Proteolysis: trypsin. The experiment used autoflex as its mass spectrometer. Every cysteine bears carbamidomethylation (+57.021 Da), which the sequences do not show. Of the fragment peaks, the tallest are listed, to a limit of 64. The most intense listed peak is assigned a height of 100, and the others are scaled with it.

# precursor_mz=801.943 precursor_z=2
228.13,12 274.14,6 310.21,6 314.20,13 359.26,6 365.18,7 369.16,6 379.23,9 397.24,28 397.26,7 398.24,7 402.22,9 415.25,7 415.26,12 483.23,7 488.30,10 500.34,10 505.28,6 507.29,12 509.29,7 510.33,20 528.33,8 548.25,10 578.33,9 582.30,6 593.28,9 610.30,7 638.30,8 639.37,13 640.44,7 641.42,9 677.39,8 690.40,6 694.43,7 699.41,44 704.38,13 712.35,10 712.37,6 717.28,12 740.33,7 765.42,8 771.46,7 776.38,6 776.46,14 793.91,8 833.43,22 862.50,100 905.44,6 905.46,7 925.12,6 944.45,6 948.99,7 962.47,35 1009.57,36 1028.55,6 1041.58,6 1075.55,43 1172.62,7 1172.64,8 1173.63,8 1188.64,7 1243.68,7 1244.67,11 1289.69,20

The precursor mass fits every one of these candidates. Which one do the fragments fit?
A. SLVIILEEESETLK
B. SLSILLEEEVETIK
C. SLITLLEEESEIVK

SLITLLEEESEIVK, option C. Count the b and y ions that match: 0 for A, 0 for B and 12 for C.

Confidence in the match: 99%
Annotation:
b3: 314.20
y3: 359.26
b4-H2O: 397.24
b4: 415.26
y4: 488.30
b5-H2O: 510.33
b6: 641.42
y6: 704.38
y7: 833.43
y8-H2O: 944.45
y8: 962.47
b9: 1028.55
y9: 1075.55
y10: 1188.64
y11: 1289.69